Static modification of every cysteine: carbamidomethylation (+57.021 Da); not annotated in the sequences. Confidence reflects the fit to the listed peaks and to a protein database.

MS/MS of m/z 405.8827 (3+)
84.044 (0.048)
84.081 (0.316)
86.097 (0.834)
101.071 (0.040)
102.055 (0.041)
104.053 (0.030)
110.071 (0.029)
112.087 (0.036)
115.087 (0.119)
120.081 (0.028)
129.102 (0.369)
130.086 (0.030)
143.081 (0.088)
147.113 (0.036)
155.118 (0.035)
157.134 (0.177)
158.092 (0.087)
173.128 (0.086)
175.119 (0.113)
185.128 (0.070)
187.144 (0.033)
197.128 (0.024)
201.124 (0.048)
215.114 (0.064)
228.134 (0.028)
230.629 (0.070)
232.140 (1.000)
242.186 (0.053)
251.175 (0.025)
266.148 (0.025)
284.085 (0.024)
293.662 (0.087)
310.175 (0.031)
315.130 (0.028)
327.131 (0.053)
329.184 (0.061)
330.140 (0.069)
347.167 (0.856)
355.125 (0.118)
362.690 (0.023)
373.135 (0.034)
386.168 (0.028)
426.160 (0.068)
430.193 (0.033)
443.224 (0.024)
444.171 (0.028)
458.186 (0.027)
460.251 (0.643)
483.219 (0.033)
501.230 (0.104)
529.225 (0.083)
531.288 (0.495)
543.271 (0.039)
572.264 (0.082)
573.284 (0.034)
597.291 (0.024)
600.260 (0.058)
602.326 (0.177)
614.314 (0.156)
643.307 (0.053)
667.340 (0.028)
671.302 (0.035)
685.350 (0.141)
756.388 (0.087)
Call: EKENIADQLR
Match confidence: strong, 90%
Not ruled out: none
Precursor error: +0.6 ppm; Explained intensity: 35%; Backbone bonds with an ion: 4 of 9; Protein match: Golgb1 protein (Golgb1, B2RWW2); Protein positions: 1219-1228; Taxon: Mus musculus; Observed mass: 1214.626 Da; Order not shown by the fragments: E1-N4, D7-L9
Annotation:
175.119: y1
531.288: y4
266.148: y4++
602.326: y5
501.230: b4
614.314: b5
685.350: b6
158.092: y1-NH3
483.219: b4-H2O
597.291: b5-NH3
667.340: b6-H2O
102.055: a1
315.130: internal-ADQ
84.044: immonium E-H2O
84.081: immonium K-NH3
86.097: immonium L/I
101.071: immonium Q
112.087: immonium R-NH3

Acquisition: Species in the dataset: Homo sapiens and Mus musculus. Peptides were produced with trypsin as the protease. MS/MS acquired on Q Exactive.